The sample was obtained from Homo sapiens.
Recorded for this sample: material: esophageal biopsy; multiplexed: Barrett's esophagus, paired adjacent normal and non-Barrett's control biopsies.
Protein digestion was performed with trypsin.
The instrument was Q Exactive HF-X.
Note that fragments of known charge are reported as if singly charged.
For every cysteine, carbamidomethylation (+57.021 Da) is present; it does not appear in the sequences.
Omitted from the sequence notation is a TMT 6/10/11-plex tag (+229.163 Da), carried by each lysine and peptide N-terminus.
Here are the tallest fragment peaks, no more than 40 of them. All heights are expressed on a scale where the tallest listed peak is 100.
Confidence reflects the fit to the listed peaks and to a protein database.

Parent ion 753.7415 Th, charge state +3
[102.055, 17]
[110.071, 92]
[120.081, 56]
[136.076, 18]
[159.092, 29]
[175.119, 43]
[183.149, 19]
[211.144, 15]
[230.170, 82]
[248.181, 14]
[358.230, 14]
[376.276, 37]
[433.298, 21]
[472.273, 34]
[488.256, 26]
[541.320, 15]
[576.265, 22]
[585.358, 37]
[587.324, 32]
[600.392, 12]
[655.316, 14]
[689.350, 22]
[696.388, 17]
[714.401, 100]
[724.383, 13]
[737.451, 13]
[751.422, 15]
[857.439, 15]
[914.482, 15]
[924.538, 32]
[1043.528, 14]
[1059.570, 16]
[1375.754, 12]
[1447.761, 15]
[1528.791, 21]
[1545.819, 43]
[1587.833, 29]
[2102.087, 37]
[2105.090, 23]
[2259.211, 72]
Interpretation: QNLEPLFEQYIN[Ammonia-loss]NLRR (0.35) / QNLEPLFEQYINN[Ammonia-loss]LRR (0.35)
Labelled peaks (best match): 714.401 b(4); 230.170 tag ion; 2259.211 p; 120.081 imm. F; 175.119 y(1); 1545.819 y(12); 585.358 b(3); 472.273 b(2); 924.538 b(6); 1587.833 b(11)-17; 1528.791 y(12)-17; 183.149 int(PL-28); 136.076 imm. Y; 696.388 b(4)-18; 102.055 imm. E; 1059.570 y(8); 914.482 y(7)-17; 751.422 y(6)-17; 541.320 y(4)-17; 211.144 int(PL); 358.230 b(1)